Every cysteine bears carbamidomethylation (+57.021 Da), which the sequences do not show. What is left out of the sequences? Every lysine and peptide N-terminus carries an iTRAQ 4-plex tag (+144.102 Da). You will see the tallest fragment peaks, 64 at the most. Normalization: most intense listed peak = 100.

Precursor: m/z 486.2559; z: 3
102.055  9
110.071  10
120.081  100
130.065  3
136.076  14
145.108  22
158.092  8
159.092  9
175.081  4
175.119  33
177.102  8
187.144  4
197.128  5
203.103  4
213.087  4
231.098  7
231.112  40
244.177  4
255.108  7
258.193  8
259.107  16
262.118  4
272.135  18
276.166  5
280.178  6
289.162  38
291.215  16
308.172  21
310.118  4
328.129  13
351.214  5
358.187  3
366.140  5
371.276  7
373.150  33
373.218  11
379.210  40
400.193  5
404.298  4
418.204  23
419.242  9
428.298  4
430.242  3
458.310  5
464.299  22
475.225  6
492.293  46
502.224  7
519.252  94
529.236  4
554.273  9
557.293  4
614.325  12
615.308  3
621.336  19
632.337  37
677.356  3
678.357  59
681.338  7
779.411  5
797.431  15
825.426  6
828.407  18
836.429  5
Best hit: YALEGFLTENR
How sure: firm, 99%
Also possible: none
PTMs: only the fixed ones
Error: -1.4 ppm
Matched intensity: 70%
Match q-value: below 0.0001
From protein: WD repeat-containing protein 64 (Wdr64, Q9D565)
Position in protein: 992-1002
Species: Mus musculus
Neutral mass: 1455.746 Da
Residues whose order the peaks leave open: none
Peak labels: 175.119 [y1]; 289.162 [y2]; 418.204 [y3]; 519.252 [y4]; 632.337 [y5]; 779.411 [y6]; 836.429 [y7]; 308.172 [b1]; 379.210 [b2]; 492.293 [b3]; 621.336 [b4]; 678.357 [b5]; 825.426 [b6]; 158.092 [y1-NH3]; 272.135 [y2-NH3]; 400.193 [y3-H2O]; 502.224 [y4-NH3]; 614.325 [y5-H2O]; 615.308 [y5-NH3]; 280.178 [a1]; 351.214 [a2]; 464.299 [a3]; 797.431 [a6]; 203.103 [internal TE-CO]; 213.087 [internal TE-H2O]; 231.098 [internal TE]; 102.055 [E immonium]; 120.081 [F immonium]; 136.076 [Y immonium]; 145.108 [cleaved tag]

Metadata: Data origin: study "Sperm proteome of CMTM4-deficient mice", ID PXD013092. Sample origin: Mus musculus. Recorded for this sample: material: sperm; itraq mix: Cmtm4 knockout and wild type. The enzyme used for digestion was trypsin. What were the spectra measured on? Q Exactive.